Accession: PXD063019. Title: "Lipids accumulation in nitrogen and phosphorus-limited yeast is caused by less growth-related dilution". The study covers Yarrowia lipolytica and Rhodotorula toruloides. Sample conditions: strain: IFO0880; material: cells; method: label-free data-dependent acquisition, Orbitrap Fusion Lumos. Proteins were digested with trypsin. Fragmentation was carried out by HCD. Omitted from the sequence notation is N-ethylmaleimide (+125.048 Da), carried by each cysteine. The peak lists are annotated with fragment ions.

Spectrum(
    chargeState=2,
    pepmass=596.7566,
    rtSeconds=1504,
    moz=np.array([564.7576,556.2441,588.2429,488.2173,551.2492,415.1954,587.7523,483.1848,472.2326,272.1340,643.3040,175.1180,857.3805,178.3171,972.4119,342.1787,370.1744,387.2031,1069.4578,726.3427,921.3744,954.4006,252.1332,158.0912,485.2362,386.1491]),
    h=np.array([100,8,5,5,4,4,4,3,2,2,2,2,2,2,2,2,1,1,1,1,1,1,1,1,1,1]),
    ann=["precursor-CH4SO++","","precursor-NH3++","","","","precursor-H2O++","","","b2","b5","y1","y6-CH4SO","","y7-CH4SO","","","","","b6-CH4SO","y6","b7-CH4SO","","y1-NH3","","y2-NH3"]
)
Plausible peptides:
- RDLEEM[Oxidation]CR: 0.90
Error: -2.2 ppm
Share of listed intensity explained: 78%
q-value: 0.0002
Stretches of unproven order: R1-D2, L3-E5, M6-C7